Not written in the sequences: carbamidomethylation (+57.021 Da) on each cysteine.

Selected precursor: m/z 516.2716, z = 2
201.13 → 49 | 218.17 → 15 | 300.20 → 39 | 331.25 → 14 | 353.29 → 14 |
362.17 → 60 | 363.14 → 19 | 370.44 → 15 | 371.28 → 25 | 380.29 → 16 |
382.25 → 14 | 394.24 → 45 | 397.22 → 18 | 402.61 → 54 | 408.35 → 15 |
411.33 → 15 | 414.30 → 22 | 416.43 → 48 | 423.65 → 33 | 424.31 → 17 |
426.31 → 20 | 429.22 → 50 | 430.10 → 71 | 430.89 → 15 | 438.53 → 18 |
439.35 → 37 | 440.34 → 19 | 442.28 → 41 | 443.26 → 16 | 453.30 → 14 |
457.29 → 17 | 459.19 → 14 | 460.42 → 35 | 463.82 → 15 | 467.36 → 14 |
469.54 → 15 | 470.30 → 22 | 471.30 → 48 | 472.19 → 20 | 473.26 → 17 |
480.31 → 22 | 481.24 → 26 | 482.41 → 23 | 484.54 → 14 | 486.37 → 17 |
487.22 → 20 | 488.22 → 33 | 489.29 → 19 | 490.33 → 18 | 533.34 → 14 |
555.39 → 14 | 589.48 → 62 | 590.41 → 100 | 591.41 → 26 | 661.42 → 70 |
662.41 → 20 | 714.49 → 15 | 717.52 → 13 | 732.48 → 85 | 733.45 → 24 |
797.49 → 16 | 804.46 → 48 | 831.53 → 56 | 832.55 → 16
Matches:
  AEVAAGTEVGK	0.99
PTMs: none
Formula: C43H74N12O17
Error: -0.8 ppm
Cleavages seen: 5 of 10
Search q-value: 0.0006
Protein's organism: Trypanosoma cruzi
Observed mass: 1030.529 Da
Order not shown by the fragments: A1-E2, T7-K11
Peak assignments: 201.13 b2 | 300.20 b3 | 331.25 y7++ | 353.29 b4-H2O | 371.28 b4 | 414.30 y4-H2O or a5 | 416.43 y9++ | 424.31 b5-H2O | 442.28 b5 | 443.26 b5 M+1 | 533.34 y5 | 590.41 y6 | 591.41 y6 M+1 | 661.42 y7 | 662.41 y7 M+1 | 732.48 y8 | 733.45 y8 M+1 | 831.53 y9 | 832.55 y9 M+1

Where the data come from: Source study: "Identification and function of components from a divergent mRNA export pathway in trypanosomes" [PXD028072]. The sample was taken from Trypanosoma cruzi Dm28c. Recorded for this sample: strain: Dm28c; genotype: wild type. The peptides result from digestion with trypsin. Instrument | LTQ Orbitrap XL ETD. The fragment scans are low resolution (about ±0.5 m/z).